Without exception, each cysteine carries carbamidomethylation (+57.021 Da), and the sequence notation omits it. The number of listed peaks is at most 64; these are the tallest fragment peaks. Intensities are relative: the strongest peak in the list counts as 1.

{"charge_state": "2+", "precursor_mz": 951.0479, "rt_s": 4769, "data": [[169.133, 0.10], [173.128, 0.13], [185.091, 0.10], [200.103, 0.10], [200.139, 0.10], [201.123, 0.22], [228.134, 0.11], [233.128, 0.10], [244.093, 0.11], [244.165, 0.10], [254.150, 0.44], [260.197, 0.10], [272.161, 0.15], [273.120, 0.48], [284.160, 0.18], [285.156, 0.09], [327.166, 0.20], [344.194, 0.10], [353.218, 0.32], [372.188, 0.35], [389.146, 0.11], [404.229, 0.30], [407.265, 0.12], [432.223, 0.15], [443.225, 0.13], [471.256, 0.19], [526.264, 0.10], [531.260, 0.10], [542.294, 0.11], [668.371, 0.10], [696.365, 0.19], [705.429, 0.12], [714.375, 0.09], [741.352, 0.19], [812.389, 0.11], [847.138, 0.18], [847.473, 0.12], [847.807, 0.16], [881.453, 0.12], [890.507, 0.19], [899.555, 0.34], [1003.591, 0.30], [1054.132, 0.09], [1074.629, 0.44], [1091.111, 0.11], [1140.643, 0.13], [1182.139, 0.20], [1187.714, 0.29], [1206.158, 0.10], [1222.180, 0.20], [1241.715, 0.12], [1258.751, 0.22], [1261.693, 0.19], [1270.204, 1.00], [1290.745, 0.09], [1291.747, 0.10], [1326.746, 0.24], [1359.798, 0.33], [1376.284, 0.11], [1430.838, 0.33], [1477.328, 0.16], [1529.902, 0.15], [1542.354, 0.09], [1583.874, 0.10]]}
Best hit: SGQVVATAIAINAANLLFK
Estimated probability: 98%
Modifications: none
Calculated mass: 1900.0782 Da
Mass error: +1.6 ppm
Bonds covered: 11 of 18
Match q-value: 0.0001
Protein match: Proton-coupled zinc antiporter SLC30A9, mitochondrial (ZnT49B, A1Z935)
Residues: 328-346
Organism: Drosophila melanogaster
Precursor neutral mass: 1900.081 Da
Order taken from the database: S1-Q3, N12-A13, A14-L16, L17-K19
Fragment assignments: int. VAT-H2O 254.150; int. VAT 272.161; b3 273.120; int. GQV 285.156; a4 344.194; b4 372.188; y3 407.265; b5 471.256; b6 542.294; b8-H2O 696.365; y6 705.429; b8 714.375; y8 890.507; y9 1003.591; y10 1074.629; y11 1187.714; y12-NH3 1241.715; y12 1258.751; y13 1359.798; y14 1430.838; y15 1529.902

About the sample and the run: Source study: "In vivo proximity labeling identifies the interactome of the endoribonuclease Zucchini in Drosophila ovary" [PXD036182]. The biological source of the sample is Drosophila melanogaster. Proteolysis: trypsin. Recorded with HCD fragmentation (instrument: Orbitrap Eclipse).